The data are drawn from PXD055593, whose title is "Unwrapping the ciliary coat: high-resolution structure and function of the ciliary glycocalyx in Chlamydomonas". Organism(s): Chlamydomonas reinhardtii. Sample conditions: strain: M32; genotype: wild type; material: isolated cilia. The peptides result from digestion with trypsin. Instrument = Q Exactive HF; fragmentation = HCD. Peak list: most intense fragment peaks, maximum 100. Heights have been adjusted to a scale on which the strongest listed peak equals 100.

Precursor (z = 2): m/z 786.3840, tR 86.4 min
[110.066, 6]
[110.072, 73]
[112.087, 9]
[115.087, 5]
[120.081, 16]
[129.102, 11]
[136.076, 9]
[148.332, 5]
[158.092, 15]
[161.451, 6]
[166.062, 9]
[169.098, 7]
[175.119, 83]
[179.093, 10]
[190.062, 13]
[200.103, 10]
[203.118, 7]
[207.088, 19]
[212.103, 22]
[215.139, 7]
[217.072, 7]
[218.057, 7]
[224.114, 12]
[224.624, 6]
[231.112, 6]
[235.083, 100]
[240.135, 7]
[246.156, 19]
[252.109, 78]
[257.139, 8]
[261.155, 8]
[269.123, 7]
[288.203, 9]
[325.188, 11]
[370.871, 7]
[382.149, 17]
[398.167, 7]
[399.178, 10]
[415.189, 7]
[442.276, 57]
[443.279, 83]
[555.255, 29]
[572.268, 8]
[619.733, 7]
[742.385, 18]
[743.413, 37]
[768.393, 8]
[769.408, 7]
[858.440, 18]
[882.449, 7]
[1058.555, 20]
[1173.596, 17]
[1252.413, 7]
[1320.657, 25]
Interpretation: NHFDSLDQVNNLR
How sure: very strong
Mods: none
Calculated monoisotopic mass: 1570.7488 Da
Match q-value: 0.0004
Measured neutral mass: 1570.753 Da
Explained peaks:
y1: 175.119
y2: 288.203
y6: 743.413
y7: 858.440
y9: 1058.555
y10: 1173.596
y11: 1320.657
b2: 252.109
b3: 399.178
y1-NH3: 158.092
b2-NH3: 235.083
b3-NH3: 382.149
a2: 224.114
H immonium: 110.072
R-NH3 immonium: 112.087
F immonium: 120.081